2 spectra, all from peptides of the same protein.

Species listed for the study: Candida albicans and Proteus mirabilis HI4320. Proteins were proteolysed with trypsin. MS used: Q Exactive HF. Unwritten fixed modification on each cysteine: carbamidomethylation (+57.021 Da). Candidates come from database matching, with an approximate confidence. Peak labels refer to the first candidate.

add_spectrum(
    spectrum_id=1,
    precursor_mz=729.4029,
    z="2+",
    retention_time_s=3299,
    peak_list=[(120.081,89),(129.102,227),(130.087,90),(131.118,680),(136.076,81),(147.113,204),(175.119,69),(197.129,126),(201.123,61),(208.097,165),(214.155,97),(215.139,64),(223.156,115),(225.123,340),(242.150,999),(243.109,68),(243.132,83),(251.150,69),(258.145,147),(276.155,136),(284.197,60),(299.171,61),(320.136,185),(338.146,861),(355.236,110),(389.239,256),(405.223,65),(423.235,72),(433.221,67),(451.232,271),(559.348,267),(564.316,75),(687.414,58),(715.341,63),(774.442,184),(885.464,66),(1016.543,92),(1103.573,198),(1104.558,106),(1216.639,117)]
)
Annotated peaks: 129.102 [y(1)-H2O], 130.087 [y(1)-NH3], 147.113 [y(1)], 201.123 [int(LS)], 214.155 [a(2)], 225.123 [b(2)-NH3], 242.150 [b(2)], 243.109 [int(NQ)], 258.145 [y(2)-H2O], 276.155 [y(2)], 284.197 [int(GIL)], 299.171 [int(QGI)], 355.236 [b(3)], 389.239 [y(3)], 559.348 [y(5)], 687.414 [y(6)], 774.442 [y(7)], 885.464 [y(8)-NH3], 1016.543 [y(9)], 1103.573 [y(10)], 1216.639 [y(11)]
Best hit: LQLSNQSQGILEK - near certain, 99%

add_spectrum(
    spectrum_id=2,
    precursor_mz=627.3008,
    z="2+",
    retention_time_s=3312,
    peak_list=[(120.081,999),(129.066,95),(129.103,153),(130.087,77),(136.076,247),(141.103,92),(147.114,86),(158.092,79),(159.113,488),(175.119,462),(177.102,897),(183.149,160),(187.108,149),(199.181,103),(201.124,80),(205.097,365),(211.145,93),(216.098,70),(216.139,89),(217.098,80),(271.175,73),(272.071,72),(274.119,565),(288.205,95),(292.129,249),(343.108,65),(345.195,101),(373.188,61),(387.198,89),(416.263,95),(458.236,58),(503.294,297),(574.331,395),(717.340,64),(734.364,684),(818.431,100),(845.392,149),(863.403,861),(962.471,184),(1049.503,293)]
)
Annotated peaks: 120.081 [imm. F], 158.092 [y(1)-NH3], 159.113 [int(SV-CO)], 175.119 [y(1)], 177.102 [a(2)], 187.108 [int(SV)], 205.097 [b(2)], 216.098 [int(SQ)], 271.175 [y(2)-NH3], 274.119 [b(3)-H2O], 288.205 [y(2)], 292.129 [b(3)], 373.188 [b(4)-H2O], 416.263 [y(3)], 503.294 [y(4)], 574.331 [y(5)], 717.340 [y(6)-NH3], 734.364 [y(6)], 845.392 [y(7)-H2O], 863.403 [y(7)], 962.471 [y(8)], 1049.503 [y(9)]
Best hit: GFSVECASQLR - near certain, 99%

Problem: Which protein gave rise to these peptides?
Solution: Acetolactate synthase, catabolic (budB, B4EVP3, Proteus mirabilis).

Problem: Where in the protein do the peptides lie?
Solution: LQLSNQSQGILEK (339-351), GFSVECASQLR (512-522).

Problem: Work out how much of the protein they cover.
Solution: Of 559 residues, they cover 24 (4%).